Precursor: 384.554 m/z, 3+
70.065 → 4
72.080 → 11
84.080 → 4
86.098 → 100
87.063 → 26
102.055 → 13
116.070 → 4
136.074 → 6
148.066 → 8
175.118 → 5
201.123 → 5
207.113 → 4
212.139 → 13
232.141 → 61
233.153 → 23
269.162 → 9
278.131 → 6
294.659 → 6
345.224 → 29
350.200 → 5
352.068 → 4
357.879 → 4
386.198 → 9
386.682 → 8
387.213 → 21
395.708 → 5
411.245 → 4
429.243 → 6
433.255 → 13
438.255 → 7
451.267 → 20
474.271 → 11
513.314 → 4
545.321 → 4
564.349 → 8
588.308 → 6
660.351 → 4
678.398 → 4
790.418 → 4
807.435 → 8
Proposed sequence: IHTVLNELGR [99%]
PTMs: none; Molecular formula: C50H86N16O15; Share of listed intensity explained: 62%; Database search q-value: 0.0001; Protein: Large ribosomal subunit protein uL29 (rpmC, G4STL0); Species: Methylotuvimicrobium alcaliphilum; Observed mass: 1150.640 Da; Residues whose order the peaks leave open: I1-V4
Peak annotations:
imm. L/I	86.098
y2	232.141
y3	345.224
b4	451.267
b4-18	433.255
imm. E	102.055
y4	474.271
imm. V	72.080
b5	564.349
b7	807.435
y5^2	294.659
y5	588.308
int TV	201.123
y1	175.118
b7-17^2	395.708
b7-17	790.418
b6	678.398

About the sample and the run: Source species: Methylotuvimicrobium alcaliphilum 20Z. Sample conditions: material: cells; medium: Pi medium with methane. Proteins were digested with trypsin. Data were collected on 6550 iFunnel Q-TOF LC/MS.